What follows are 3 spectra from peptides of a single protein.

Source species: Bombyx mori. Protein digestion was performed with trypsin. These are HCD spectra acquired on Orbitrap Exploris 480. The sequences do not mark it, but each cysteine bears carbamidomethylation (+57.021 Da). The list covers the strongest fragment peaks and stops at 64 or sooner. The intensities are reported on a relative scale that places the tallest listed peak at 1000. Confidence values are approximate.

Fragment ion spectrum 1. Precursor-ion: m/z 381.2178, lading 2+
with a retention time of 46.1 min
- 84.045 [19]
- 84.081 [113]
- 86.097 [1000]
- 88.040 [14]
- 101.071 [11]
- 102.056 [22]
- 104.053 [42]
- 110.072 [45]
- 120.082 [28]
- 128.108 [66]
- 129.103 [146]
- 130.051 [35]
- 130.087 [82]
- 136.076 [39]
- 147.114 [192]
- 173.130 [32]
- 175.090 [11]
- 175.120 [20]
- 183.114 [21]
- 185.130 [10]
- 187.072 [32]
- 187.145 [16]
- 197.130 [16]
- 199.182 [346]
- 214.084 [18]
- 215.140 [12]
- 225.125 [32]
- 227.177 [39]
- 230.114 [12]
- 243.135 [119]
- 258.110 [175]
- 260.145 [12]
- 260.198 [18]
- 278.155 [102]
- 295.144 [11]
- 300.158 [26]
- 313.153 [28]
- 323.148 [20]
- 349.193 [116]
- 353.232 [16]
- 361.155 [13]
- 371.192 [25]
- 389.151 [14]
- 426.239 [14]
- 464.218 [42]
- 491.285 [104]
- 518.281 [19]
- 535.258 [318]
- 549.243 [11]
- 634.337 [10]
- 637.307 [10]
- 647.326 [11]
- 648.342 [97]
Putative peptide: LIADAMK (prob. 0.99)
Fragment annotation: {"y1 +K": 147.114, "y2 +M": 278.155, "y3 +A": 349.193, "y4 +D": 464.218, "y5 +A": 535.258, "y6 +I": 648.342, "b2 +LI": 227.177, "y1-H2O": 129.103, "y1-NH3": 130.087, "y2-H2O": 260.145, "a2": 199.182, "int IA": 185.130, "int AD": 187.072, "int ADA": 258.110, "int IAD": 300.158, "int IADA": 371.192, "int ADAM": 389.151, "Imm-K-NH3": 84.081, "Imm-L/I": 86.097, "Imm-D": 88.040, "Imm-M": 104.053}

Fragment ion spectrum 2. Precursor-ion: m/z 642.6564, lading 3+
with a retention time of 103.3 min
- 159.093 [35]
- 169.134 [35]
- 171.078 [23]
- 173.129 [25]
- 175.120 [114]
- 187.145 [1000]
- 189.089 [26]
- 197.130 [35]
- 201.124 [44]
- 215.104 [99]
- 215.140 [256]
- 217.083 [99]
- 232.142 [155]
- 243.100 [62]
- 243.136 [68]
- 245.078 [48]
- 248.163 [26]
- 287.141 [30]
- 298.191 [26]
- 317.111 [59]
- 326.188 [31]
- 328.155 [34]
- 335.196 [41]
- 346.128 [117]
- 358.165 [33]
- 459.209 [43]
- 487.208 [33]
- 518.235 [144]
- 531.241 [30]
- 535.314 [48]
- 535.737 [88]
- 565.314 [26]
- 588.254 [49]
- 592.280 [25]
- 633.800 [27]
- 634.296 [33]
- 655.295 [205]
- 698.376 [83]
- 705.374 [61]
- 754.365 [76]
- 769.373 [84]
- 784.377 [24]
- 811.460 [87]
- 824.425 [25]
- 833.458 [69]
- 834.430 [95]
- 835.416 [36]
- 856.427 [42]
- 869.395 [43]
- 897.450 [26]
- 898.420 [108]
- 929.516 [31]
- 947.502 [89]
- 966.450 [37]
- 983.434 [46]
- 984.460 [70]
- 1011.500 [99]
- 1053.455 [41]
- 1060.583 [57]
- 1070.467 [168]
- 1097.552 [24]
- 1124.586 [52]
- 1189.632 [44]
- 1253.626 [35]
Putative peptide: TLTDELEIIEGM(ox)KFDR (prob. 0.99)
Fragment annotation: {"y1 +R": 175.120, "y4 +KFD": 565.314, "y6 +GM(ox)": 769.373, "y7 +E": 898.420, "y8 +I": 1011.500, "y9 +I": 1124.586, "y10 +E": 1253.626, "y14^2": 856.427, "b2 +TL": 215.140, "y6-CH4SO": 705.374, "y8-CH4SO": 947.502, "y9-CH4SO": 1060.583, "y10-CH4SO": 1189.632, "y14-CH4SO^2": 824.425, "b2-H2O": 197.130, "b7-H2O": 784.377, "a2": 187.145, "int TDE": 346.128, "int DEL": 358.165, "int LTDE": 459.209, "int DELE": 487.208}

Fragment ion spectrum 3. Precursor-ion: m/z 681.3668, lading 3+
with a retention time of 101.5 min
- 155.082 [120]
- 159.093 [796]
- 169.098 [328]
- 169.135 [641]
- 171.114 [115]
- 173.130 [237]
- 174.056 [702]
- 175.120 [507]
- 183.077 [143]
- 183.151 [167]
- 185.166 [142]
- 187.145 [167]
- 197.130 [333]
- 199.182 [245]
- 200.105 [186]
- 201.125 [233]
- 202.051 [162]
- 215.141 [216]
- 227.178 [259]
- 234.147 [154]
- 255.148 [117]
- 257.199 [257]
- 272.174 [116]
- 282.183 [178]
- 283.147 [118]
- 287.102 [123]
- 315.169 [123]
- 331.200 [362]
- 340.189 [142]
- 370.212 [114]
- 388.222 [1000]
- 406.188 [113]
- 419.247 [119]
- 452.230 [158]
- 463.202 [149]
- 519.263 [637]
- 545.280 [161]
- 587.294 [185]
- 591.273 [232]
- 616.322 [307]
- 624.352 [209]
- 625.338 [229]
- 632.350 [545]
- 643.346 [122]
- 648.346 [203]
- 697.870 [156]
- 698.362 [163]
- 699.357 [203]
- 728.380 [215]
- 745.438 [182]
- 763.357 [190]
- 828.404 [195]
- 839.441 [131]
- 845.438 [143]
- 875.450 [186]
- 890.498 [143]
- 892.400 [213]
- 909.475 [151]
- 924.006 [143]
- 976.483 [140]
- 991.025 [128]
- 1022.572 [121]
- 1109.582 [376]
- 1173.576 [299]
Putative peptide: ISNVQTIIPALEM(ox)ANQQR (prob. 0.99)
Fragment annotation: {"y1 +R": 175.120, "y4 +NQQ": 545.280, "y5 +A": 616.322, "y6 +M(ox)": 763.357, "y7 +E": 892.400, "y10 +PAL": 1173.576, "y10^2": 587.294, "b2 +IS": 201.125, "b3 +N": 315.169, "b6 +VQT": 643.346, "y6-CH4SO": 699.357, "y7-CH4SO": 828.404, "y10-CH4SO": 1109.582, "b6-H2O": 625.338, "a2": 173.130}

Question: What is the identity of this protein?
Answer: Heat shock protein 60 (101741707, A0A8R2AFV9).

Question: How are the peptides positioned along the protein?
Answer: LIADAMK (183-189), TLTDELEIIEGMKFDR (204-219), ISNVQTIIPALEMANQQR (249-266).

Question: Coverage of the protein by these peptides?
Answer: 7% of the sequence (41 out of 572 residues).